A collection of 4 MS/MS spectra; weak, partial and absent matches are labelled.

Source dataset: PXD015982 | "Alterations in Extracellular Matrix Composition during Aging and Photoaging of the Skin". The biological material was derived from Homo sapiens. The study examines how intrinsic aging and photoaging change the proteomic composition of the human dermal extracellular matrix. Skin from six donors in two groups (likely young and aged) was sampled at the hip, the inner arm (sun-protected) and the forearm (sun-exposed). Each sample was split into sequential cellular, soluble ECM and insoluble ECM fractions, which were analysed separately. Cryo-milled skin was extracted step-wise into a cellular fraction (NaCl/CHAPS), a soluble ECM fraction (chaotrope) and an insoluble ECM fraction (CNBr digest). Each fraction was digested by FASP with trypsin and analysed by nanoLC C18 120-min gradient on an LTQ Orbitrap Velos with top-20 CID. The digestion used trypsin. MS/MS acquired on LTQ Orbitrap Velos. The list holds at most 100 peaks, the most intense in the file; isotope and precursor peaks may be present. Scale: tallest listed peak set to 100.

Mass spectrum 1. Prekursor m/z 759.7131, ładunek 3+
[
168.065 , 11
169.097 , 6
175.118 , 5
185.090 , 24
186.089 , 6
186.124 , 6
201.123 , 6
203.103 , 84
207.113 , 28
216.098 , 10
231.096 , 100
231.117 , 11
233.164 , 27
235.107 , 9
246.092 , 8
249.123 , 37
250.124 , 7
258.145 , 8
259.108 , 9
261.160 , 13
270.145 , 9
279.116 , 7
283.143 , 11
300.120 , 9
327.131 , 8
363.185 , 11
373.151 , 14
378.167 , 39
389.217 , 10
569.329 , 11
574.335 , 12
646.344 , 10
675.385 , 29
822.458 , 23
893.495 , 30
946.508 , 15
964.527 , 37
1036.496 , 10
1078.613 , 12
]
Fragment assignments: 389.217 (y3 +NQK) | 574.335 (y4 +K(+57.02)) | 675.385 (y5 +T) | 822.458 (y6 +F) | 893.495 (y7 +A) | 964.527 (y8 +A) | 231.096 (b2 +TE) | 378.167 (b3 +F) | 258.145 (y2-NH3) | 946.508 (y8-H2O) | 203.103 (a2) | 201.123 (LS internal) | 216.098 (NT internal) | 233.164 (FL-CO internal) | 246.092 (MN internal) | 249.123 (FT internal) | 261.160 (FL internal) | 279.116 (FM internal) | 250.124 (FT internal iso1)
Best hit: TEFLSFMNTELAAFTK(+57.02)NQK (possible, 40%)

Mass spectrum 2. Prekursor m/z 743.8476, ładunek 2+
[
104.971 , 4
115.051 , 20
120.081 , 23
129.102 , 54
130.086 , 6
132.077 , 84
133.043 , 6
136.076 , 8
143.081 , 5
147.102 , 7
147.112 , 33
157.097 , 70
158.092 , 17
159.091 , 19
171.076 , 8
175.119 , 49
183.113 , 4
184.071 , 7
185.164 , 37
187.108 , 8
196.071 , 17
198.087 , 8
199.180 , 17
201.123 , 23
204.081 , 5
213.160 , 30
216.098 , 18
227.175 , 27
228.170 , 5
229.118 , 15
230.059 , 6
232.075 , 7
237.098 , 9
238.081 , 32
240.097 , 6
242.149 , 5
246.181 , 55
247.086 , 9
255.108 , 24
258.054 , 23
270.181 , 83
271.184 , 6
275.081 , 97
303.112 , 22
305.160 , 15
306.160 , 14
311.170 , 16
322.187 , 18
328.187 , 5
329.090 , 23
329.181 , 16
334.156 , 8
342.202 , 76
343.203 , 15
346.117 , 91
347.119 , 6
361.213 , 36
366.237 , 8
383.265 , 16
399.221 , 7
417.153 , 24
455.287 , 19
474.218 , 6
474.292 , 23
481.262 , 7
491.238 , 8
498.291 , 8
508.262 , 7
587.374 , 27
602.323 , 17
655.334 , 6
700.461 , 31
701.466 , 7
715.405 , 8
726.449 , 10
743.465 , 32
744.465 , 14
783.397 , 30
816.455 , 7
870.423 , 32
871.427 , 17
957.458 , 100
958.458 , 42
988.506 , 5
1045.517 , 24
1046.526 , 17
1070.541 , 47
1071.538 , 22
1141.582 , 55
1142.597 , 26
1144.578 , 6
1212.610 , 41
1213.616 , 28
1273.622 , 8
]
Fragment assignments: 175.119 (y1 +R) | 322.187 (y2 +F) | 508.262 (y3 +W) | 655.334 (y4 +F) | 783.397 (y6 +GA) | 870.423 (y7 +S) | 957.458 (y8 +S) | 1070.541 (y9 +L) | 1141.582 (y10 +A) | 1212.610 (y11 +A) | 275.081 (b2 +NC(+57.02)) | 346.117 (b3 +A) | 417.153 (b4 +A) | 158.092 (y1-NH3) | 305.160 (y2-NH3) | 491.238 (y3-NH3) | 258.054 (b2-NH3) | 329.090 (b3-NH3) | 247.086 (a2) | 198.087 (SGA-H2O internal) | 216.098 (SGA internal) | 303.112 (C(+57.02)AA internal) | 120.081 (immonium F) | 133.043 (immonium C(cam)) | 159.091 (immonium W) | 347.119 (b3 iso1) | 871.427 (y7 iso1) | 958.458 (y8 iso1) | 1071.538 (y9 iso1) | 1213.616 (y11 iso1)
Best hit: NC(+57.02)AALSSGAFWFR (confident, 99%)
Theoretical neutral mass: 1485.6823 Da
Share of listed intensity explained: 42%
Bonds covered: 10 of 12
Peptide ends: one end was not made by the enzyme

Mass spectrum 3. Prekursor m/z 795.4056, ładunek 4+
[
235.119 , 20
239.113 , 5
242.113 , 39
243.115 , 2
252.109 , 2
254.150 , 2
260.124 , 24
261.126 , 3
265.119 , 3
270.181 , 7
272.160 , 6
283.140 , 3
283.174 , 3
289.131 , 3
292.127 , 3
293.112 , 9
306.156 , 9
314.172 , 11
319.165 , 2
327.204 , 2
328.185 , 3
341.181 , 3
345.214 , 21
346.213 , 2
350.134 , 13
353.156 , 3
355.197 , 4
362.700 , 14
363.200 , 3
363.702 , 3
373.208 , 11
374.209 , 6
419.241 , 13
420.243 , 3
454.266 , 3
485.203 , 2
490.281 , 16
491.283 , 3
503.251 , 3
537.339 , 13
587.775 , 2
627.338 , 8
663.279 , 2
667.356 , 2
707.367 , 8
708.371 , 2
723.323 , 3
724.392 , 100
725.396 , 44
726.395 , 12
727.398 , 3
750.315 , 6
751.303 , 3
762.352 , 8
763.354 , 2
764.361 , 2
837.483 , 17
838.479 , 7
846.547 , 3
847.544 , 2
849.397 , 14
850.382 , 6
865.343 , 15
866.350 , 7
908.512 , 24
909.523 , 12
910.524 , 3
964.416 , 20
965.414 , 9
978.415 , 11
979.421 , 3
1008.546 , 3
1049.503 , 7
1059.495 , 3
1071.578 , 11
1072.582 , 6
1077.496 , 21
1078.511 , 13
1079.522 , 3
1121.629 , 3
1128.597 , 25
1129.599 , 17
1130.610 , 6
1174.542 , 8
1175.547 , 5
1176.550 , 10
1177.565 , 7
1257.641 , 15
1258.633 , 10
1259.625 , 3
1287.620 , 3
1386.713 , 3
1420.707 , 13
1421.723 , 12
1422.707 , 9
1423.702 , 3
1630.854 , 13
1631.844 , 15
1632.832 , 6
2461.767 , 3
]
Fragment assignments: nothing assigned
Best hit: unidentified

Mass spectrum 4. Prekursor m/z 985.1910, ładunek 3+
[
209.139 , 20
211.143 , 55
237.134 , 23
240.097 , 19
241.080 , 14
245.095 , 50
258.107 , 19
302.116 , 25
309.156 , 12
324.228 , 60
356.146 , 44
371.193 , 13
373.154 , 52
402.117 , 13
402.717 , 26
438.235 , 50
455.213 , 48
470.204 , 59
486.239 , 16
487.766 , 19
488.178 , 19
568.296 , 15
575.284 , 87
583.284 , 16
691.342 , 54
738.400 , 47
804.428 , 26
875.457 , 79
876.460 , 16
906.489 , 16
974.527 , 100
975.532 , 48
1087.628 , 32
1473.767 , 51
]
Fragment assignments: 575.284 (y6) | 237.134 (b2 +HV) | 691.342 (b6) | 804.428 (b7 +L) | 402.717 (b7++) | 875.457 (b8 +A) | 438.235 (b8++) | 974.527 (b9 +V) | 487.766 (b9++) | 1087.628 (b10 +L) | 1473.767 (b13 +EQE) | 209.139 (a2) | 211.143 (PI internal) | 240.097 (EQ-H2O internal) | 245.095 (PM(+15.99) internal) | 258.107 (EQ internal) | 302.116 (WD internal) | 324.228 (PII internal) | 356.146 (PEE internal) | 371.193 (LEQ internal) | 373.154 (PM(+15.99)GA internal) | 455.213 (VPEE internal) | 470.204 (PAWD internal) | 486.239 (PM(+15.99)GAL internal) | 568.296 (PEEVL internal) | 876.460 (b8 iso1) | 975.532 (b9 iso1)
Best hit: HVPEEVLAVLEQEPIILPAWDPM(+15.99)GALA (possible, 60%) or HVPEEVLAVLEQEPIILPAWDP(+15.99)MGALA (unlikely, 25%)
Localization is not certain.